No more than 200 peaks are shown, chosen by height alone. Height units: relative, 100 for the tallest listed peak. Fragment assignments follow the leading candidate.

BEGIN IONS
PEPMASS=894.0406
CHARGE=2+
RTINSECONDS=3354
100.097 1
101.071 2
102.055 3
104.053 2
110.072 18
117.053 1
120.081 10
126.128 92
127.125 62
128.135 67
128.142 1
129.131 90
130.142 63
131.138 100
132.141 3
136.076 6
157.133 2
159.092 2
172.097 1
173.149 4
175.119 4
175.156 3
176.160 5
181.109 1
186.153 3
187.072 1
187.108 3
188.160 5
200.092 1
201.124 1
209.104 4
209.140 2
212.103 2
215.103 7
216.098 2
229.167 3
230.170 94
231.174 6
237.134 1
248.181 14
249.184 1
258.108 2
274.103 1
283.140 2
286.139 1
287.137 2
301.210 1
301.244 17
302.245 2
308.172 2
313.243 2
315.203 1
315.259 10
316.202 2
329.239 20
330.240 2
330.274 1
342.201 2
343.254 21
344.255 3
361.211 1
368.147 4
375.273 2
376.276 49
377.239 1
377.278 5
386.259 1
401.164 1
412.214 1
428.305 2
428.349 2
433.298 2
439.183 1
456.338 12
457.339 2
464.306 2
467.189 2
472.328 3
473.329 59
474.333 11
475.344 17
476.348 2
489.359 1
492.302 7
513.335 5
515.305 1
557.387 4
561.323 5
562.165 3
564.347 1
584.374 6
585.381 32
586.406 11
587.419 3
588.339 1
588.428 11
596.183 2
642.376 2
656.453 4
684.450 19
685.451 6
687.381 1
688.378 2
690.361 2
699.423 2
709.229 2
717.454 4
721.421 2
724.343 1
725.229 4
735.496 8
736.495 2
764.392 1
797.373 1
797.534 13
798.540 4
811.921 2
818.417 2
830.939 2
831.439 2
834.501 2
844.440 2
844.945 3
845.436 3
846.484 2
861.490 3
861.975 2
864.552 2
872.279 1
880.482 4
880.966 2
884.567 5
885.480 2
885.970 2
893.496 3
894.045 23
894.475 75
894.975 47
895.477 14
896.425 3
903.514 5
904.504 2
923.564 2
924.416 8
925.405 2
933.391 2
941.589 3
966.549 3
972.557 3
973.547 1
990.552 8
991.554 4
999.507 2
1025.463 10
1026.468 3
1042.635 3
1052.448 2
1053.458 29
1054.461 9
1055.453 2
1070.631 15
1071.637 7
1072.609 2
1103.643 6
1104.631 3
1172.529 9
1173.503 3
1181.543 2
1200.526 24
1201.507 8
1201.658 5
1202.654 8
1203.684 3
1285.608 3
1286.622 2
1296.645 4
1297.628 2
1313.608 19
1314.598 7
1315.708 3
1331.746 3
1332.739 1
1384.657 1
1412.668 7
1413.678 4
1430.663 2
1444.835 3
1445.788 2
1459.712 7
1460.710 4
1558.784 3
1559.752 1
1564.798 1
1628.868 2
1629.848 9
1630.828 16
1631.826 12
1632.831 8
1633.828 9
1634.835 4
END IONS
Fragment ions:
376.276: y1
473.329: y2
717.454: y4
903.514: y6
990.552: y7
1103.643: y8
1331.746: y10
1444.835: y11
343.254: b1
456.338: b2
585.381: b3
684.450: b4
797.534: b5
884.567: b6
941.589: b7
1070.631: b8
315.259: a1
557.387: a3
656.453: a4
1042.635: a8
894.045: precursor²⁺
274.103: SGE internal
342.201: LEV internal
102.055: imm E
104.053: imm M
230.170: cleaved tag
126.128: reporter
127.125: reporter
128.135: reporter
128.142: reporter
129.131: reporter
130.142: reporter
131.138: reporter
132.141: reporter isotope
231.174: cleaved tag isotope
344.255: b1 isotope
377.278: y1 isotope
457.339: b2 isotope
474.333: y2 isotope
685.451: b4 isotope
798.540: b5 isotope
991.554: y7 isotope
1071.637: b8 isotope
1332.739: y10 isotope
Proposed peptide: (+229.16)-LLEVLSGEMLPK(+229.16)
Confidence in the match: 0.99
Mods: a TMT 6/10/11-plex tag on the N-terminus and a TMT 6/10/11-plex tag on K12
Formula: C76[13C]8H145N15[15N]2O22S
Monoisotopic mass: 1786.0680 Da
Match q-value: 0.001
From protein: Spectrin beta chain, erythrocytic (SPTB, P11277)

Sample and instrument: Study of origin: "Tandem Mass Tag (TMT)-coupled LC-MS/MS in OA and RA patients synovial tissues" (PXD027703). Organism: Homo sapiens. The peptides result from digestion with trypsin. Instrument: Q Exactive, HCD.